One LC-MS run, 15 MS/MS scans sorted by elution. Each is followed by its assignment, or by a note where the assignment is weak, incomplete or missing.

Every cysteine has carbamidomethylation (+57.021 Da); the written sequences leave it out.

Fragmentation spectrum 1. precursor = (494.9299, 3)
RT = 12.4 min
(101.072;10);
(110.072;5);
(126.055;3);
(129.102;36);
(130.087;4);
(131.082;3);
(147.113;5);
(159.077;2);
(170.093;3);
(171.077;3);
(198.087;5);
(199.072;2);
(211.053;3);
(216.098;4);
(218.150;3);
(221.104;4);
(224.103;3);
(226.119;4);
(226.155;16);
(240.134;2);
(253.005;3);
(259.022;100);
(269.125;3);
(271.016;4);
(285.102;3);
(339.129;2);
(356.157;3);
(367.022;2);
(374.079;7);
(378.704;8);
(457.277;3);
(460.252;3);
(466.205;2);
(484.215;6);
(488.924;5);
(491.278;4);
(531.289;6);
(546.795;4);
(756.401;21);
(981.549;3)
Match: QSASQPKPQAGGQAK
ID confidence: 0.99
Alternatives: none found
Order taken from the database: Q1-S2, A3-Q5, P6-K7, P8-Q9, G11-Q13
Fragment matches: 101.072 = a1, 129.102 = y1-18, 130.087 = y1-17, 147.113 = y1, 198.087 = b2-18, 199.072 = b2-17, 216.098 = b2, 218.150 = y2, 269.125 = b3-18, 356.157 = b4-18, 378.704 = y8^2, 460.252 = y5, 484.215 = b5-18, 488.924 = prec-18^3, 491.278 = y10^2, 531.289 = y6, 546.795 = y11-17^2, 756.401 = y8, 981.549 = y10

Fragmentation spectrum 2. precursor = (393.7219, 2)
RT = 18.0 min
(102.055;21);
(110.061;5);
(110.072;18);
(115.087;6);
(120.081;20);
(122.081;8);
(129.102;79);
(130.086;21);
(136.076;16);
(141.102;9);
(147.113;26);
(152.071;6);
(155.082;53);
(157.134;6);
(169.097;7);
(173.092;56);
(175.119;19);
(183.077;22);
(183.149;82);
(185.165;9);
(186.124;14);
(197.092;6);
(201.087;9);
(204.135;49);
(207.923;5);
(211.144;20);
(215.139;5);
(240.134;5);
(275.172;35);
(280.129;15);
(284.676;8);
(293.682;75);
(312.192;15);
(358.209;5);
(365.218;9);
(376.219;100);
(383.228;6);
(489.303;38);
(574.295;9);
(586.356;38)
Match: EAPITAGK
ID confidence: 0.99
Alternatives: none found
Order taken from the database: E1-A2
Fragment matches: 102.055 = a1, 129.102 = y1-18, 130.086 = y1-17, 141.102 = int. AP-28, 147.113 = y1, 169.097 = int. AP, 173.092 = a2, 183.077 = b2-18, 183.149 = int. PI-28, 186.124 = y2-18, 201.087 = b2, 204.135 = y2, 211.144 = int. PI, 215.139 = int. IT, 275.172 = y3, 280.129 = b3-18, 284.676 = y6-18^2, 293.682 = y6^2, 312.192 = int. PIT, 358.209 = y4-18, 376.219 = y4, 383.228 = int. APIT, 489.303 = y5, 586.356 = y6

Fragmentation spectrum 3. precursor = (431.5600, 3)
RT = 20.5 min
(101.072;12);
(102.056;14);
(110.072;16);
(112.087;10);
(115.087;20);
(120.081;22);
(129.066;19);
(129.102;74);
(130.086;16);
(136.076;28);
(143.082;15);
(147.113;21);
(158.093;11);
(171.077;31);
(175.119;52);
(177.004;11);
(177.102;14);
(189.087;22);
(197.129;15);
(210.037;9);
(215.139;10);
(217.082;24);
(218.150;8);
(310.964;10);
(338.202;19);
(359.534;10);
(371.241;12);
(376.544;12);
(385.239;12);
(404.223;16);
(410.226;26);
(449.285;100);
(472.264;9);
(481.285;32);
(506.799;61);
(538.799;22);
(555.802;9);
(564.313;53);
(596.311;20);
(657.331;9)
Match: TDDKRIEIM(+15.99)R
ID confidence: 0.90
Alternatives: none found
Order taken from the database: K4-M9
Fragment matches: 102.056 = E immonium, 112.087 = R-17 immonium, 158.093 = y1-17, 175.119 = y1, 189.087 = a2, 217.082 = b2, 359.534 = y8^3, 371.241 = y3-64, 410.226 = prec-64^3, 449.285 = y7-64^2, 481.285 = y7^2, 506.799 = y8-64^2, 538.799 = y8^2, 564.313 = y9-64^2, 596.311 = y9^2

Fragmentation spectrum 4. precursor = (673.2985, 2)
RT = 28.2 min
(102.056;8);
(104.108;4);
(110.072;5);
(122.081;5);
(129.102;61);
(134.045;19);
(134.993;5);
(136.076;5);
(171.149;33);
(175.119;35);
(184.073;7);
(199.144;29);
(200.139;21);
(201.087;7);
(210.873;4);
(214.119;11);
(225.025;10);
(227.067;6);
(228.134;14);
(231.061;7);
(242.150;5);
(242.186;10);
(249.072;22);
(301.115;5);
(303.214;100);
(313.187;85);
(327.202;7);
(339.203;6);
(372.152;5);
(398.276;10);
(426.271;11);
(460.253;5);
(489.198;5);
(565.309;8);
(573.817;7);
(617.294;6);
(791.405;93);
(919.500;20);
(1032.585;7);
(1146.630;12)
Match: LQGNLAGGDAAEDD
ID confidence: 0.60
Alternatives: none found
Fragment matches: 102.056 = E immonium, 134.045 = y1, 231.061 = y2-18, 242.150 = b2, 249.072 = y2
Probable second peptide in the scan: VVNLKPEFDKR (2+), giving 175.119 = y1, 199.144 = b2, 303.214 = y2, 313.187 = b3, 426.271 = b4, 565.309 = y4, 791.405 = y6, 919.500 = y7, 1032.585 = y8, 1146.630 = y9

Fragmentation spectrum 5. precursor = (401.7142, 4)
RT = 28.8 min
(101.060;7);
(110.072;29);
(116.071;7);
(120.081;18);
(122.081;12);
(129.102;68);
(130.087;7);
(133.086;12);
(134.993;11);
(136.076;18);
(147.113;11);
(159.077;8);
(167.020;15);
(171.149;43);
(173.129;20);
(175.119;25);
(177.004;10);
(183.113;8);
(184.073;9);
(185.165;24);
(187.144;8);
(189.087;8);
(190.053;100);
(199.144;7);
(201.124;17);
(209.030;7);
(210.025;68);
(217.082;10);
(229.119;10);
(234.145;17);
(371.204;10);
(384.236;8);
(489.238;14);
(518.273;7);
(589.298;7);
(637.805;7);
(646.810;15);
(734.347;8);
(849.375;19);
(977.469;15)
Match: VVLDTVKDSEFHSK
ID confidence: 0.99
Alternatives: none found
Order taken from the database: T5-V6, S9-E10
Fragment matches: 110.072 = H immonium, 120.081 = F immonium, 129.102 = y1-18, 130.087 = y1-17, 147.113 = y1, 171.149 = a2, 199.144 = b2, 234.145 = y2, 371.204 = y3, 489.238 = y8^2, 518.273 = y4, 589.298 = y10^2, 637.805 = y11-18^2, 646.810 = y11^2, 734.347 = y6, 849.375 = y7, 977.469 = y8

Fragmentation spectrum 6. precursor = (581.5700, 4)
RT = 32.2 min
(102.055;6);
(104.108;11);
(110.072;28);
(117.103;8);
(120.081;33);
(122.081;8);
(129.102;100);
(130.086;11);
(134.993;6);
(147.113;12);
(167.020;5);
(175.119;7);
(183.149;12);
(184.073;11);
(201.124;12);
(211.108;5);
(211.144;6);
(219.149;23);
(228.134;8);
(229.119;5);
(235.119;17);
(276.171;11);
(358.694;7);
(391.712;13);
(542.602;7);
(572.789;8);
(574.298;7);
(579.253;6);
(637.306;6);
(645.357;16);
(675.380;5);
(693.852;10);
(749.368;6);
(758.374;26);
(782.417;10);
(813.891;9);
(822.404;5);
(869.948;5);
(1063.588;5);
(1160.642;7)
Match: VFKPLPHTNEPPALHGIQAEK
ID confidence: 0.90
Alternatives: none found
Order taken from the database: V1-L5, P6-E10, P12-L14, G16-E20
Fragment matches: 102.055 = E immonium, 110.072 = H immonium, 120.081 = F immonium, 129.102 = y1-18, 130.086 = y1-17, 147.113 = y1, 219.149 = a2, 228.134 = b4-17^2, 391.712 = y7^2, 579.253 = int. PHTNE, 645.357 = y6, 693.852 = y13-17^2, 782.417 = y7, 869.948 = y16^2, 1063.588 = y10, 1160.642 = y11

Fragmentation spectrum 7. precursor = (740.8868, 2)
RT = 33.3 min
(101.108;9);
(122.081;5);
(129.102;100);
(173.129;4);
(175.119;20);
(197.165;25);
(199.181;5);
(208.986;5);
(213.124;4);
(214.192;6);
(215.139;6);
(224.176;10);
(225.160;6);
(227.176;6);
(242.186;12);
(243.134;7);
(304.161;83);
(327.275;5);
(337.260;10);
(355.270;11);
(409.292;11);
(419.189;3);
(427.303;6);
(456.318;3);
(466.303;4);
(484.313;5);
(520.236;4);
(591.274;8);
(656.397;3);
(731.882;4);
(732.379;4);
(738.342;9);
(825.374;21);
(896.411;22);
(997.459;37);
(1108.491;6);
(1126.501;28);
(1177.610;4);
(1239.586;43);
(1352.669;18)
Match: KLLETASFATDER
ID confidence: 0.99
Alternatives: none found
Order taken from the database: none
Fragment matches: 101.108 = a1, 175.119 = y1, 199.181 = int. LL-28, 214.192 = a2, 215.139 = int. LE-28, 224.176 = b2-18, 225.160 = b2-17, 227.176 = int. LL, 242.186 = b2, 243.134 = int. LE, 304.161 = y2, 327.275 = a3, 337.260 = b3-18, 355.270 = b3, 419.189 = y3, 456.318 = a4, 466.303 = b4-18, 484.313 = b4, 520.236 = y4, 591.274 = y5, 656.397 = b6, 731.882 = prec-18^2, 732.379 = prec-17^2, 738.342 = y6, 825.374 = y7, 896.411 = y8, 997.459 = y9, 1108.491 = y10-18, 1126.501 = y10, 1177.610 = b11, 1239.586 = y11, 1352.669 = y12

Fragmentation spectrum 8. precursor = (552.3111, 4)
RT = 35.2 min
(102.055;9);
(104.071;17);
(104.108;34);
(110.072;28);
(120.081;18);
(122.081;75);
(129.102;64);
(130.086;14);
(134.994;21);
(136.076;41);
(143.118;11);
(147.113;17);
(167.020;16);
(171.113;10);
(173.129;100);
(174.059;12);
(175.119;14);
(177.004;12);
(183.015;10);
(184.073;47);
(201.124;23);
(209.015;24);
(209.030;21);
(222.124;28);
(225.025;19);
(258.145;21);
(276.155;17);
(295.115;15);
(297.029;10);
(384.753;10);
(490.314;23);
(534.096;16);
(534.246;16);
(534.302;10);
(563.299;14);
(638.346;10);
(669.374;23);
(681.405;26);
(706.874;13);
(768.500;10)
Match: SLLRGPGITSVHEQLVKDEK
ID confidence: 0.90
Alternatives: none found
Order taken from the database: S1-L2, L3-G7, T9-V11, H12-D18
Fragment matches: 102.055 = E immonium, 110.072 = H immonium, 129.102 = y1-18, 130.086 = y1-17, 147.113 = y1, 173.129 = a2, 201.124 = b2, 258.145 = y2-18, 276.155 = y2, 563.299 = y9^2, 669.374 = y18^3, 681.405 = b7, 706.874 = y12^2

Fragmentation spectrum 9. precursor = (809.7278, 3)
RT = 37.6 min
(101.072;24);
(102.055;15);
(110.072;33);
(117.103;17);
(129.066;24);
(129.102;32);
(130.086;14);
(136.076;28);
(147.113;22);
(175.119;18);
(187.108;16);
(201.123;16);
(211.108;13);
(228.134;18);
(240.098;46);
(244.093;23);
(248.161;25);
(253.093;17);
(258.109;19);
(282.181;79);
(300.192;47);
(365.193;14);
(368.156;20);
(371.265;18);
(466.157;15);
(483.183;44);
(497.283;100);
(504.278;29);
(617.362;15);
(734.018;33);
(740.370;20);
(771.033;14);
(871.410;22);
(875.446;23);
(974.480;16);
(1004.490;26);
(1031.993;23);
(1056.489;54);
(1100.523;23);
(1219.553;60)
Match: VQHDLEESEERAEVAEQSLTK
ID confidence: 0.90
Alternatives: none found
Order taken from the database: V1-Q2, L5-L19
Fragment matches: 101.072 = Q immonium, 102.055 = E immonium, 110.072 = H immonium, 129.102 = y1-18, 130.086 = y1-17, 147.113 = y1, 211.108 = b2-17, 228.134 = b2, 248.161 = y2, 365.193 = b3, 734.018 = y19^3, 974.480 = y17^2, 1031.993 = y18^2, 1100.523 = y19^2
Probable second peptide in the scan: VSLVYGQMNEPPGAR (2+), giving 175.119 = y1, 187.108 = b2, 300.192 = b3, 497.283 = y5, 740.370 = y7, 871.410 = y8, 1056.489 = y10, 1219.553 = y11

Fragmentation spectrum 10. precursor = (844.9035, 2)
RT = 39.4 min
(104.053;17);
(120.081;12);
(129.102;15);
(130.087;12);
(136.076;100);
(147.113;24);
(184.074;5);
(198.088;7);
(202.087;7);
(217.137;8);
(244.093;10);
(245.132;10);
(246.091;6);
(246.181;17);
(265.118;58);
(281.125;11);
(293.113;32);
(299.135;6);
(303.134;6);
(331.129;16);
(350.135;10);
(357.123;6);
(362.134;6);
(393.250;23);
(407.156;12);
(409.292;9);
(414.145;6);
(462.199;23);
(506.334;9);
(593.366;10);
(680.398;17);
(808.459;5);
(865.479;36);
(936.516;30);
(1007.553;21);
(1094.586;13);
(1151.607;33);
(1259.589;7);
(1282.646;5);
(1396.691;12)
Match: YEGGMGSAAGQSSLFVK
ID confidence: 0.99
Alternatives: none found
Order taken from the database: Y1-E2
Fragment matches: 104.053 = M immonium, 120.081 = F immonium, 129.102 = y1-18, 130.087 = y1-17, 136.076 = Y immonium, 147.113 = y1, 244.093 = int. EGG, 246.091 = int. GGM, 246.181 = y2, 265.118 = a2, 293.113 = b2, 350.135 = b3, 393.250 = y3, 407.156 = b4, 506.334 = y4, 593.366 = y5, 680.398 = y6, 808.459 = y7, 865.479 = y8, 936.516 = y9, 1007.553 = y10, 1094.586 = y11, 1151.607 = y12, 1282.646 = y13, 1396.691 = y15

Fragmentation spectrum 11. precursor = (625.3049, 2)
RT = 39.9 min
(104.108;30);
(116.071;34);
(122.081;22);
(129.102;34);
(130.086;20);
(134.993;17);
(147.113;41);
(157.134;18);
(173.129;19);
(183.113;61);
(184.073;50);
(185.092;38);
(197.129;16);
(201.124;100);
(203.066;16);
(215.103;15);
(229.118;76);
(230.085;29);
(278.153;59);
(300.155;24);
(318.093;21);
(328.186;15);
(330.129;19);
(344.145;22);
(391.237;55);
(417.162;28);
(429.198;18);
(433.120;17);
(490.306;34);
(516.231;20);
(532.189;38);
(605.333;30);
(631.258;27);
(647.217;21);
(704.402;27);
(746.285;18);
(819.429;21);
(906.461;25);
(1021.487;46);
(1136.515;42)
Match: LDDSDVDVIMK
ID confidence: 0.99
Alternatives: none found
Order taken from the database: none
Fragment matches: 129.102 = y1-18, 130.086 = y1-17, 147.113 = y1, 201.124 = a2, 203.066 = int. DS, 215.103 = int. DV, 229.118 = b2, 278.153 = y2, 318.093 = int. DDS, 328.186 = int. DVI, 330.129 = int. DVD, 344.145 = b3, 391.237 = y3, 417.162 = int. DSDV, 429.198 = int. DVDV, 433.120 = int. DDSD, 490.306 = y4, 605.333 = y5, 704.402 = y6, 819.429 = y7, 906.461 = y8, 1021.487 = y9, 1136.515 = y10

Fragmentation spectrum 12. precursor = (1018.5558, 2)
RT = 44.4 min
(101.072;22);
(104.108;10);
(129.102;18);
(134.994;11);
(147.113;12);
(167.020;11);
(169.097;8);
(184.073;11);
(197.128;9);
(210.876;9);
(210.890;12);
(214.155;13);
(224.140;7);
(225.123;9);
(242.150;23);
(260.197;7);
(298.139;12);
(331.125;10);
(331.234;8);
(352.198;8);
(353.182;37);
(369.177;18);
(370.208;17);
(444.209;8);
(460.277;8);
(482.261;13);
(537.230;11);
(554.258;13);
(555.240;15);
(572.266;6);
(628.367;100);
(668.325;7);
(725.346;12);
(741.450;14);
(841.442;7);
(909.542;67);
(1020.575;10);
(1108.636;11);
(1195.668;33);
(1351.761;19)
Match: QLQSDLGVSAQPALPAEALK
ID confidence: 0.99
Alternatives: none found
Order taken from the database: Q1-L2, S4-D5, G7-V8, A10-Q11, P12-A13, P15-A16
Fragment matches: 101.072 = a1, 129.102 = y1-18, 147.113 = y1, 169.097 = int. PA, 214.155 = a2, 224.140 = b2-18, 225.123 = b2-17, 242.150 = b2, 260.197 = y2, 298.139 = int. PAE, 331.125 = int. QSD, 331.234 = y3, 352.198 = b3-18, 353.182 = b3-17, 369.177 = int. PAEA, 370.208 = b3, 444.209 = int. LQSD, 460.277 = y4, 482.261 = int. PAEAL, 554.258 = b5-18, 555.240 = b5-17, 572.266 = b5, 628.367 = y6, 668.325 = b6-17, 725.346 = b7-17, 741.450 = y7, 841.442 = b8, 909.542 = y9, 1020.575 = y10-17, 1108.636 = y11, 1195.668 = y12, 1351.761 = y14

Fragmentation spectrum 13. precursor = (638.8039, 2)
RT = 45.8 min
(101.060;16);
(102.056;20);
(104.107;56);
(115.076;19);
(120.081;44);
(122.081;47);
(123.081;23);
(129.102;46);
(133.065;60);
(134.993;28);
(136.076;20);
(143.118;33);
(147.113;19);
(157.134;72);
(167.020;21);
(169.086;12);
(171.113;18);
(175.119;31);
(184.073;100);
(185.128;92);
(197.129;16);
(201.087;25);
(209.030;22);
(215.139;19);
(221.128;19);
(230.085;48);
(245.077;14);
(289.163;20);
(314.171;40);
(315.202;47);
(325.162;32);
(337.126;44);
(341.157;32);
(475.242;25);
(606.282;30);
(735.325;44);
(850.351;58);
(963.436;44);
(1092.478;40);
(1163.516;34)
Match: IAELDEMWNR
ID confidence: 0.99
Alternatives: none found
Order taken from the database: none
Fragment matches: 102.056 = E immonium, 157.134 = a2, 175.119 = y1, 185.128 = b2, 289.163 = y2, 314.171 = b3, 475.242 = y3, 606.282 = y4, 735.325 = y5, 850.351 = y6, 963.436 = y7, 1092.478 = y8, 1163.516 = y9

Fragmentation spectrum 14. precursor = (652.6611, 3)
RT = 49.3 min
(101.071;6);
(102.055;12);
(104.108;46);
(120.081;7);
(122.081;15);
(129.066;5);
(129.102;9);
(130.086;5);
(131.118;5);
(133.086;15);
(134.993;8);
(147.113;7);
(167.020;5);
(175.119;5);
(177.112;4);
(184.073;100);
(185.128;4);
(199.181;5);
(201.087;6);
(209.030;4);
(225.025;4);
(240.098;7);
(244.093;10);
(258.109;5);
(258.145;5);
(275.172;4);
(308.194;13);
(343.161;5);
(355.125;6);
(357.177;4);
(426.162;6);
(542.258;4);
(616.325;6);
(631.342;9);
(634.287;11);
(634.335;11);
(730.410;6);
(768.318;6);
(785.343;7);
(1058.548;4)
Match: QQDAVNELAEQVDQLQK
ID confidence: 0.90
Alternatives: none found
Order taken from the database: Q1-V5, N6-E7, A9-Q11, D13-L15
Fragment matches: 101.071 = a1, 102.055 = E immonium, 129.102 = y1-18, 130.086 = y1-17, 147.113 = y1, 240.098 = b2-17, 258.145 = y2-17, 275.172 = y2, 343.161 = int. VNE, 355.125 = b3-17, 357.177 = int. NEL, 426.162 = b4-17, 542.258 = b5, 631.342 = y5, 730.410 = y6, 768.318 = b7-17, 785.343 = b7, 1058.548 = y9

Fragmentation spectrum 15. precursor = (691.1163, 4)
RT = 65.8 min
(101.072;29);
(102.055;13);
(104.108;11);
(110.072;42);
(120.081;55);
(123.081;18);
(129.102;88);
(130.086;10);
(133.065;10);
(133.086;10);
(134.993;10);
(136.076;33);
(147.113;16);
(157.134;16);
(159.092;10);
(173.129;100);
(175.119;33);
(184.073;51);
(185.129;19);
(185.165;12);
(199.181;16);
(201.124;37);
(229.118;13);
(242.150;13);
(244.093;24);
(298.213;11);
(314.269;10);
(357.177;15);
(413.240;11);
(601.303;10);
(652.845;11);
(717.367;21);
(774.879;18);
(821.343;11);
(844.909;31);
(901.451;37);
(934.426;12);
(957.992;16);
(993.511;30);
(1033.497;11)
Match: RFDADESLVIQVLASMKEEGVVAVR
ID confidence: 0.60
Alternatives: none found
Fragment matches: 101.072 = Q immonium, 102.055 = E immonium, 120.081 = F immonium, 175.119 = y1, 821.343 = b7, 934.426 = b8, 1033.497 = b9

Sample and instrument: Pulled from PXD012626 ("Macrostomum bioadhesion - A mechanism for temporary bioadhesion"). Sample species: Macrostomum lignano. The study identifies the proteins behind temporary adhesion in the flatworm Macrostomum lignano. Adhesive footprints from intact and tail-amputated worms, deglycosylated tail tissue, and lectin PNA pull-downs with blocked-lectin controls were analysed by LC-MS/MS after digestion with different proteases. The sample: strain: DV1. The peptides result from digestion with trypsin. Precursors were fragmented using HCD; instrument: Q Exactive.